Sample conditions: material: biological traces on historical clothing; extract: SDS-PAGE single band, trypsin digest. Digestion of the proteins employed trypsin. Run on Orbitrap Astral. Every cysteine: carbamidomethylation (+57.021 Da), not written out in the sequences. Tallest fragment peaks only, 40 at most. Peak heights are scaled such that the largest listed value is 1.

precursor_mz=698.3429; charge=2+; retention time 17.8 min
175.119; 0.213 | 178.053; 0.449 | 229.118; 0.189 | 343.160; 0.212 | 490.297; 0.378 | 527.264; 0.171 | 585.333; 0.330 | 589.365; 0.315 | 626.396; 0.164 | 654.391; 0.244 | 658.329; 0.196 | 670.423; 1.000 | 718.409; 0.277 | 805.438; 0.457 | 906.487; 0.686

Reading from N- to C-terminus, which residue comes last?
Arginine (R)

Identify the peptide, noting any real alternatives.
#1 LDNM[Oxidation]TSEVTTLR (prob. 99%)

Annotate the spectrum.
| m/z | ion |
|---|---|
| 175.119 | y1 |
| 229.118 | b2 |
| 343.160 | b3 |
| 490.297 | y4 |
| 527.264 | y9++ |
| 589.365 | y5 |
| 718.409 | y6 |
| 805.438 | y7 |
| 906.487 | y8 |

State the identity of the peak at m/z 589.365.
m/z 589.365 is identified as y5, representing the last 5 residues (VTTLR), charge 1+.